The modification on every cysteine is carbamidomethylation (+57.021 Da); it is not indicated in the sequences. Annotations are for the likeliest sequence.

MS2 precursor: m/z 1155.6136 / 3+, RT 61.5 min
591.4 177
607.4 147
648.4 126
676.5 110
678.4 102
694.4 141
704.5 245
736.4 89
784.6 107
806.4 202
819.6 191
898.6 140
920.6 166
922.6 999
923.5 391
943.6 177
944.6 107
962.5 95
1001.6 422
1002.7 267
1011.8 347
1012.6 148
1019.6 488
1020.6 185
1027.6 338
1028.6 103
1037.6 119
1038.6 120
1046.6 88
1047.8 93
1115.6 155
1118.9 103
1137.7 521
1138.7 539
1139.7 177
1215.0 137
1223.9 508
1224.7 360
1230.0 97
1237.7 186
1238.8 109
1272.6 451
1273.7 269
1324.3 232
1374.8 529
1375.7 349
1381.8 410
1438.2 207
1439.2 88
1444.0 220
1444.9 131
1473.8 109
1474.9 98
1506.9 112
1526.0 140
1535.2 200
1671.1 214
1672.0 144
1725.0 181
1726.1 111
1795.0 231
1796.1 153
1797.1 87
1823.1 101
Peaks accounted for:
591.4 → b6
607.4 → y5
676.5 → a7
704.5 → b7
736.4 → y6
819.6 → b8
920.6 → b9
922.6 → y8
923.5 → y8 isotope
1001.6 → b10-H2O
1002.7 → b10-H2O isotope
1011.8 → y18^2
1019.6 → b10
1037.6 → y9
1118.9 → y20^2
1215.0 → b23^2
1223.9 → y22^2
1237.7 → y11
1238.8 → y11 isotope
1272.6 → b24^2
1374.8 → y12
1375.7 → y12 isotope
1438.2 → y26^2
1444.0 → b14
1444.9 → b14 isotope
1473.8 → y13
1474.9 → y13 isotope
1526.0 → y28-H2O^2
1535.2 → y28^2
1671.1 → b16
1672.0 → b16 isotope
1795.0 → y16
1796.1 → y16 isotope
Best hit: VLIAGHLDTVPIVDNLPSHVHTVDGEEYLVGR [0.99]
Modified residues: none
Elemental formula: C155H246N42O48
Calculated monoisotopic mass: 3463.8100 Da
Share of listed intensity explained: 59%
Cleavages seen: 16 of 31
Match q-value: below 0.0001
From protein: Succinyl-diaminopimelate desuccinylase (H641_07572, U1GFT1)
Location: 71-102
Order not fixed by the main ion series: V1-A4, G5-H6, P11-I12, V13-D14, N15-L16, P17-H19, T22-V23, G25-E26, Y28-R32

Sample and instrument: The sample was sourced from Cutibacterium granulosum DSM 20700. Digestion was done with trypsin. Acquired on Orbitrap Fusion Lumos with CID. Fragments were measured at unit resolution, so match them within 0.5 m/z.